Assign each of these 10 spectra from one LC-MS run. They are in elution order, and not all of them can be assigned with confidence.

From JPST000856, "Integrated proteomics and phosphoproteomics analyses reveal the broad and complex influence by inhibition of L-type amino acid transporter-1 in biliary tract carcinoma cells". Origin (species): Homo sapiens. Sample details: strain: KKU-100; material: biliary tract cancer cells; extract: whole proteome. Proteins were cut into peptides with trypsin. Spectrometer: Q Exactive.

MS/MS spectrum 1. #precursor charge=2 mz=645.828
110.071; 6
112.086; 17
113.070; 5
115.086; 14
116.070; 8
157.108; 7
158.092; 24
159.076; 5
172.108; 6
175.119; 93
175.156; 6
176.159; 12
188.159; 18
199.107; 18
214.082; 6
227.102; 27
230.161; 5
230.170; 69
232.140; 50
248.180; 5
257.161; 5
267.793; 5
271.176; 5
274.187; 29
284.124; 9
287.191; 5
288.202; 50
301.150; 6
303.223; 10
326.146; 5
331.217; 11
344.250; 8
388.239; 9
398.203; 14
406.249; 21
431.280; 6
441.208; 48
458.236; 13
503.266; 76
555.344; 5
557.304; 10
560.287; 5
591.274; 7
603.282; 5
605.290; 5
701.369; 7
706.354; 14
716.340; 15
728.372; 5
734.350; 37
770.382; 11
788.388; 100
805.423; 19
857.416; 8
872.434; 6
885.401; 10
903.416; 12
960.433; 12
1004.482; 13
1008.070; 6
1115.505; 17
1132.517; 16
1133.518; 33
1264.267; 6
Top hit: unknown

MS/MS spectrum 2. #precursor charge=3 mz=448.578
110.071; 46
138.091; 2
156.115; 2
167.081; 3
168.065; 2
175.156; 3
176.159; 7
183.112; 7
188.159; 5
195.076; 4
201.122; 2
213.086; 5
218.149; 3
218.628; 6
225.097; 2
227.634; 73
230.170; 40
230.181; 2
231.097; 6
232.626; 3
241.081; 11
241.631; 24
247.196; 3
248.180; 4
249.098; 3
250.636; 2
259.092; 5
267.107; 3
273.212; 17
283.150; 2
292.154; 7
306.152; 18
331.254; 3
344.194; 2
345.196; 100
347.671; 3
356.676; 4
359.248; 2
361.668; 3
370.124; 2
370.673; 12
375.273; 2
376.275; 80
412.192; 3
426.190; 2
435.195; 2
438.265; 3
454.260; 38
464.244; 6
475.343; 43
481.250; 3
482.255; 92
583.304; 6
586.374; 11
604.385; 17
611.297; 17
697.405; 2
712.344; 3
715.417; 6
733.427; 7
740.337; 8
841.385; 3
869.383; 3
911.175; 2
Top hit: unidentified

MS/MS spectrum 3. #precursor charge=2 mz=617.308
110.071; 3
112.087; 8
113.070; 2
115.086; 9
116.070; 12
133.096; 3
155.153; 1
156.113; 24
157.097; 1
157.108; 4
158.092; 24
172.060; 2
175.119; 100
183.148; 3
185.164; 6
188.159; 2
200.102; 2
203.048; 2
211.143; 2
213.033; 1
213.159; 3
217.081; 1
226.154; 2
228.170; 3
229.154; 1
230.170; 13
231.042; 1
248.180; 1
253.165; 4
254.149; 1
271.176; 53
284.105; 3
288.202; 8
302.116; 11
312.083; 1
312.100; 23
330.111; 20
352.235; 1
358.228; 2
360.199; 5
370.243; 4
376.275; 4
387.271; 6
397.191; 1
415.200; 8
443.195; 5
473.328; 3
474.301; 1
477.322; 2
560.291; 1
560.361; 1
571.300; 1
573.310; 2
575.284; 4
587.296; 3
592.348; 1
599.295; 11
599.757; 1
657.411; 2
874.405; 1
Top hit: none found

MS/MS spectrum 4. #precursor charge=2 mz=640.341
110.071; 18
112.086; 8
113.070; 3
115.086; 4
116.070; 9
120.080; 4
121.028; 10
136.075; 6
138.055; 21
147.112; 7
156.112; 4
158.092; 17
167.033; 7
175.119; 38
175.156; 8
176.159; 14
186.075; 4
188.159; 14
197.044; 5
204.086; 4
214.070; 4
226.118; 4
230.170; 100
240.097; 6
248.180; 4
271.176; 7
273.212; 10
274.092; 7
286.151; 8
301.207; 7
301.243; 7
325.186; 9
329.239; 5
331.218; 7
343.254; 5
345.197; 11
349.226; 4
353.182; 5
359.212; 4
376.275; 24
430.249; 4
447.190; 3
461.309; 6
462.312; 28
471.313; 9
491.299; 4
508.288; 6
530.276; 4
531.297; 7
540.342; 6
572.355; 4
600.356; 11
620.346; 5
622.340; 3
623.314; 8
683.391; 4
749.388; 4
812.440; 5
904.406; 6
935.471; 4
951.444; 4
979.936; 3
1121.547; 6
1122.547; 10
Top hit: (tmt)-VSDEEDK(tmt) (more likely than not)
Interpreted peaks:
* 376.275 = y1
* 491.299 = y2
* 620.346 = y3
* 749.388 = y4
* 951.444 = y6
* 329.239 = b1
* 531.297 = b3
* 904.406 = b6
* 301.243 = a1
* 230.170 = intact tag

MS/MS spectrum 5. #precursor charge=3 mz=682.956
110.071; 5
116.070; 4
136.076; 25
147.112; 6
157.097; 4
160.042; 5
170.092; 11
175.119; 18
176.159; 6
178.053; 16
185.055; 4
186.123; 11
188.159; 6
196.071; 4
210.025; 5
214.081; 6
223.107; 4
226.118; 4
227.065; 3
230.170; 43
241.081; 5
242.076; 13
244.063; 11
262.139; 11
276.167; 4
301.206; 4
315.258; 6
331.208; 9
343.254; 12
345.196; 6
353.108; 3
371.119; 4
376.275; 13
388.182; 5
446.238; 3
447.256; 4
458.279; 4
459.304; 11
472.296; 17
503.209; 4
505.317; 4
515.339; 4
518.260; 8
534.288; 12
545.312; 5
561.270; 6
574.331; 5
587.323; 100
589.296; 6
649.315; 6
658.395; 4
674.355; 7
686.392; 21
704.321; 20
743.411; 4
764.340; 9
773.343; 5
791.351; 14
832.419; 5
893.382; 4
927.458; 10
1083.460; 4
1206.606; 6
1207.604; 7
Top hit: unknown

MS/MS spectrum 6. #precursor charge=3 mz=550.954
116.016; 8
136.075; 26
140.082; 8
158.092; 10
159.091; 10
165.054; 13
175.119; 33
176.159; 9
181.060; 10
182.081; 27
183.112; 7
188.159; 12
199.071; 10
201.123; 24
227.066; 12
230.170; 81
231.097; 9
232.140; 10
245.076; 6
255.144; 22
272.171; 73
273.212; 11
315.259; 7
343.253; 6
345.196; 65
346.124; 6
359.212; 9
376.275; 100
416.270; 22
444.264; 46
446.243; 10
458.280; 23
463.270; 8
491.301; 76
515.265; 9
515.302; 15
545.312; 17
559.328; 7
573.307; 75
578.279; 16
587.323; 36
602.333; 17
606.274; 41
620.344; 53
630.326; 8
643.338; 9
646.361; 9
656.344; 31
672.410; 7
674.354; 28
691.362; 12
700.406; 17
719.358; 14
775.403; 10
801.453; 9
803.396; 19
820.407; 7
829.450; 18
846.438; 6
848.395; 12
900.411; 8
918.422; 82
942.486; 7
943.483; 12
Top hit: (tmt)-DVETEDLEDK(tmt) (almost certain)
Modified residues: a TMT 6/10/11-plex tag on the N-terminus and a TMT 6/10/11-plex tag on K10
Interpreted peaks:
* 376.275 = y1
* 491.301 = y2
* 620.344 = y3
* 345.196 = b1
* 444.264 = b2
* 573.307 = b3
* 674.354 = b4
* 803.396 = b5
* 918.422 = b6
* 602.333 = y3-H2O
* 656.344 = b4-H2O
* 900.411 = b6-H2O
* 416.270 = a2
* 545.312 = a3
* 646.361 = a4
* 775.403 = a5
* 227.066 = int. ED-H2O
* 231.097 = int. ET
* 245.076 = int. ED
* 346.124 = int. TED
* 230.170 = intact tag

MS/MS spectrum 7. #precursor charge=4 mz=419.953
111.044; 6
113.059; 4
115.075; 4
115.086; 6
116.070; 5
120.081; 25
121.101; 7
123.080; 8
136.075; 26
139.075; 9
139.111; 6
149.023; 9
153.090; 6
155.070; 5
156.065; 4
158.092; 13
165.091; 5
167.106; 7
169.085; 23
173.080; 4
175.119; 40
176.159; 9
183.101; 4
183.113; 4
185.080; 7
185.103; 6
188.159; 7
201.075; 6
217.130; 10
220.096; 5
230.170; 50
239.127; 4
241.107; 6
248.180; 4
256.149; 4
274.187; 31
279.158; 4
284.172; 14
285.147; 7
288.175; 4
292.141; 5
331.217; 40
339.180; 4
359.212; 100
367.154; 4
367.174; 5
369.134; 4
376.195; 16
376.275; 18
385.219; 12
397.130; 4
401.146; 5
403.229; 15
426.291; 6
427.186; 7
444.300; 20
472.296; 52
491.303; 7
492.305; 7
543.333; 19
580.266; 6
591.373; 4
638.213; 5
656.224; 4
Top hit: no confident match

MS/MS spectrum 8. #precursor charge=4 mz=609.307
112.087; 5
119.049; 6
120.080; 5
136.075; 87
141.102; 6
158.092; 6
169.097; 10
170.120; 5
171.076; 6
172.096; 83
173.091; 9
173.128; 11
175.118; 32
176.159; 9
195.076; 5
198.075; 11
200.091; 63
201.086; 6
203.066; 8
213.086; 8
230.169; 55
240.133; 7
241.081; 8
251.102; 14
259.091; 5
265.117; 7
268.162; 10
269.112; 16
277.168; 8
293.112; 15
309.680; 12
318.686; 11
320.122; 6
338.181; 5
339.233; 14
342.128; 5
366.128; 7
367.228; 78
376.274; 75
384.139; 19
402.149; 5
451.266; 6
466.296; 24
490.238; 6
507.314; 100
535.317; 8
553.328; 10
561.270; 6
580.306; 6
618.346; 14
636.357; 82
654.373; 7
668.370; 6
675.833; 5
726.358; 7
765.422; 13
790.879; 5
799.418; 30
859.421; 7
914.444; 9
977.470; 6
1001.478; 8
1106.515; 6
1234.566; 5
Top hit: (tmt)-HVSTAEETVQEEEREIYR (almost certain)
Modified residues: a TMT 6/10/11-plex tag on the N-terminus
Interpreted peaks:
* 175.118 = y1
* 338.181 = y2
* 451.266 = y3
* 580.306 = y4
* 675.833 = y10^2
* 726.358 = y11^2
* 790.879 = y12^2
* 367.228 = b1
* 466.296 = b2
* 553.328 = b3
* 277.168 = b3^2
* 654.373 = b4
* 158.092 = y1-NH3
* 977.470 = y7-NH3
* 1106.515 = y8-NH3
* 1234.566 = y9-NH3
* 535.317 = b3-H2O
* 268.162 = b3-H2O^2
* 318.686 = b4-H2O^2
* 339.233 = a1
* 112.087 = imm. R-NH3
* 136.075 = imm. Y
* 230.169 = intact tag

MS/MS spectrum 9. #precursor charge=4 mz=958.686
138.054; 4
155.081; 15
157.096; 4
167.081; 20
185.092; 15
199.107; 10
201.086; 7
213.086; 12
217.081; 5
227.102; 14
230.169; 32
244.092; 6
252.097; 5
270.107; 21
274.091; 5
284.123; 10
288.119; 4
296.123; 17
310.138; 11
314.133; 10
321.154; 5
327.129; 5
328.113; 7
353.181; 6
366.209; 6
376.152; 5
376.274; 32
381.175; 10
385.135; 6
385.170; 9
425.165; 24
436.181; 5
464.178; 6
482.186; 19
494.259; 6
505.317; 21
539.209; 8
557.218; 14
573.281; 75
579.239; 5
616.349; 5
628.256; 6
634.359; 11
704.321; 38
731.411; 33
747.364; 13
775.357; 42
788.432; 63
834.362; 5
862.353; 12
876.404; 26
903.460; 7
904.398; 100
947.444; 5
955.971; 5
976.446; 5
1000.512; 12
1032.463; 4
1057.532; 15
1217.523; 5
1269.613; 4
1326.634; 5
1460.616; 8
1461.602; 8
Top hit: (tmt)-GGGGDMAEPSEAGDAPPDDGPPGELGPDGPDGPEEK(tmt) (highly likely)
Modified residues: a TMT 6/10/11-plex tag on the N-terminus and a TMT 6/10/11-plex tag on K36
Interpreted peaks:
* 376.274 = y1
* 505.317 = y2
* 634.359 = y3
* 731.411 = y4
* 366.209 = y4^2
* 788.432 = y5
* 903.460 = y6
* 1000.512 = y7
* 1057.532 = y8
* 1269.613 = y10
* 1326.634 = y11
* 573.281 = b5
* 704.321 = b6
* 775.357 = b7
* 904.398 = b8
* 1217.523 = b11
* 1460.616 = b14
* 616.349 = y3-H2O
* 747.364 = a7
* 876.404 = a8
* 155.081 = int. GP
* 157.096 = int. PS-CO
* 167.081 = int. PS-H2O
* 185.092 = int. PS
* 199.107 = int. EP-CO
* 201.086 = int. AE
* 213.086 = int. PD
* 217.081 = int. SE
* 227.102 = int. EP
* 244.092 = int. AGD
* 270.107 = int. DGP
* 284.123 = int. DAP
* 288.119 = int. SEA
* 296.123 = int. EPS-H2O
* 310.138 = int. PPD
* 314.133 = int. EPS
* 327.129 = int. GPDG
* 328.113 = int. PDD
* 381.175 = int. DAPP
* 385.135 = int. PDDG
* 385.170 = int. AEPS
* 425.165 = int. PPDD
* 482.186 = int. PPDDG
* 494.259 = int. PPGEL
* 539.209 = int. PDGPDG
* 557.218 = int. PSEAGD
* 579.239 = int. PPDDGP
* 230.169 = intact tag

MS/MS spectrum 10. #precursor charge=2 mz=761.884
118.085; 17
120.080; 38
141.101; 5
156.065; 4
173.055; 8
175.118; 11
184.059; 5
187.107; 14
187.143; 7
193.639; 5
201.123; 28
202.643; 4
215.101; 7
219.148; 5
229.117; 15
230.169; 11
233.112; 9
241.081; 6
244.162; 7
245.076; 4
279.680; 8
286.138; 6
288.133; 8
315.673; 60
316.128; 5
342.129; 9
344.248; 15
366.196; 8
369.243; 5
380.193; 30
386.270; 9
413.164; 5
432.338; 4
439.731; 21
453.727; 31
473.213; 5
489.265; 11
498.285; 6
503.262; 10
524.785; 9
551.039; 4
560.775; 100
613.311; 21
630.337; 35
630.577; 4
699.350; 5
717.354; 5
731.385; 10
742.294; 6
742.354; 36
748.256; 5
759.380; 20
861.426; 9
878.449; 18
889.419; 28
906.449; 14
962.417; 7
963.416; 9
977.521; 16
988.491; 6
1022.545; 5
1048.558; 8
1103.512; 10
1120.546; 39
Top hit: (tmt)-REDEFVDLGDV (almost certain)
Modified residues: a TMT 6/10/11-plex tag on the N-terminus
Interpreted peaks:
* 118.085 = y1
* 233.112 = y2
* 386.270 = b1
* 630.337 = b3
* 759.380 = b4
* 906.449 = b5
* 453.727 = b5^2
* 503.262 = b6^2
* 1120.546 = b7
* 560.775 = b7^2
* 215.101 = y2-H2O
* 498.285 = b2-NH3
* 613.311 = b3-NH3
* 742.354 = b4-NH3
* 889.419 = b5-NH3
* 988.491 = b6-NH3
* 1103.512 = b7-NH3
* 731.385 = a4
* 878.449 = a5
* 173.055 = int. GD
* 201.123 = int. DL-CO
* 229.117 = int. DL
* 245.076 = int. ED
* 286.138 = int. DLG
* 120.080 = imm. F
* 230.169 = intact tag